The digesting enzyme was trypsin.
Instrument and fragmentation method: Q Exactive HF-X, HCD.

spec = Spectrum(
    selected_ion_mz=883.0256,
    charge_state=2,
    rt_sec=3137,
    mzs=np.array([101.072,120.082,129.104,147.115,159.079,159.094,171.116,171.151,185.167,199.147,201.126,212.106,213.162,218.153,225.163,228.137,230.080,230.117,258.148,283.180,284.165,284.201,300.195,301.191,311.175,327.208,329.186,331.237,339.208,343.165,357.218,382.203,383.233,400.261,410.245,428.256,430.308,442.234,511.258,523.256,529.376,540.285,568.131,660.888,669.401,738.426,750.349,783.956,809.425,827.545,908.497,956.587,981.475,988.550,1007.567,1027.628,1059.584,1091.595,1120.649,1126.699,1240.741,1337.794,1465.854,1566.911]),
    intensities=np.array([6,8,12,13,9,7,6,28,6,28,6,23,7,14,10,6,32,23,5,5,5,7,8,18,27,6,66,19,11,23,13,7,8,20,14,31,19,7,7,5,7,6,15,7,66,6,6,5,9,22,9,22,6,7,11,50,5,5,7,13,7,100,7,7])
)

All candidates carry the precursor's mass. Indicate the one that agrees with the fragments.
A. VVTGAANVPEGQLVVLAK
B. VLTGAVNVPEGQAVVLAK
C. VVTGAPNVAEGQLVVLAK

The answer is C.

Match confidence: 0.99
Assigned peaks: immonium Q (101.072), y1-H2O (129.104), y1 (147.115), internal-TG (159.079), internal-VA (171.116), a2 (171.151), internal-LV-CO (185.167), b2 (199.147), y2-NH3 (201.126), internal-PN (212.106), internal-LV (213.162), y2 (218.153), internal-TGA (230.117), internal-VTG (258.148), internal-VLA (284.201), b3 (300.195), internal-PNV (311.175), internal-VTGA (329.186), y3 (331.237), b4-H2O (339.208), b4 (357.218), a5 (400.261), b5-H2O (410.245), b5 (428.256), y4 (430.308), internal-PNVAE (511.258), y5 (529.376), y13-NH3++ (660.888), y13++ (669.401), b8 (738.426), y16++ (783.956), y8 (827.545), y9 (956.587), y10 (1027.628), y11 (1126.699), y12 (1240.741), y13 (1337.794), y15 (1465.854), y16 (1566.911)